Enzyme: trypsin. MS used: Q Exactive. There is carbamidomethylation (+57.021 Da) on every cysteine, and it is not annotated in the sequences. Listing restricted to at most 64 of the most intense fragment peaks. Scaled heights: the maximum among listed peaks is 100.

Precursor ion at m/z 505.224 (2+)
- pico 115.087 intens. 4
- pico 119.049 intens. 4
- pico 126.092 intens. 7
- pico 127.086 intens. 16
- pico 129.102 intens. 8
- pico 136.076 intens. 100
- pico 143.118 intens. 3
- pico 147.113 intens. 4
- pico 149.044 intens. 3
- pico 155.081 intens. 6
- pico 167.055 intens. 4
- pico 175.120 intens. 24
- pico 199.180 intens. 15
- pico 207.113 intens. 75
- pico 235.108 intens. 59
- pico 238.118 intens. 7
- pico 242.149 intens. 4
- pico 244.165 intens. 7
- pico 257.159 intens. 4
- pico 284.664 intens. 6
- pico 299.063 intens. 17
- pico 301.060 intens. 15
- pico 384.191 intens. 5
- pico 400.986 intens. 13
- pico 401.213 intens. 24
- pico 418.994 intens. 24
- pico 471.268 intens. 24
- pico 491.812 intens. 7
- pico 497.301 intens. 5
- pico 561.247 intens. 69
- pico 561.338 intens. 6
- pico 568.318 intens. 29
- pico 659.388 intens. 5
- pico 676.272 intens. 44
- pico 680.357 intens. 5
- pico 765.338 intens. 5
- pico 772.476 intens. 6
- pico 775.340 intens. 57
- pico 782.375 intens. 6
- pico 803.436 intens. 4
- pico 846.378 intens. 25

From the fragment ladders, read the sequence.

Precursor m/z 505.224 at 2+ works out to 1008.433 Da neutral mass.

From a start of water plus a proton (19.018), the y ions read from the C-terminal end:
y1 175.120: +156.102 = R
y3 401.213: +226.093 = a gap (could be E + P, in either order)
y4 561.247: +160.034 = C(+57.02)
y5 676.272: +115.025 = D
y6 775.340: +99.068 = V
y7 846.378: +71.038 = A
Final y -> MH+: 163.06 = Y

The steps fix YAVDC[226.093]R, where a mass stands for residues that they leave open.

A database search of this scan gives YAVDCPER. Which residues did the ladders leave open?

- PE: calculated 226.095, observed 226.093
The whole peptide comes to 1008.433 Da, against 1008.433 measured.

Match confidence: high
Annotated peaks: 136.076 (imm Y) | 175.120 (y1) | 207.113 (a2) | 235.108 (b2) | 384.191 (y3-NH3) | 401.213 (y3) | 561.247 (y4) | 676.272 (y5) | 775.340 (y6) | 846.378 (y7)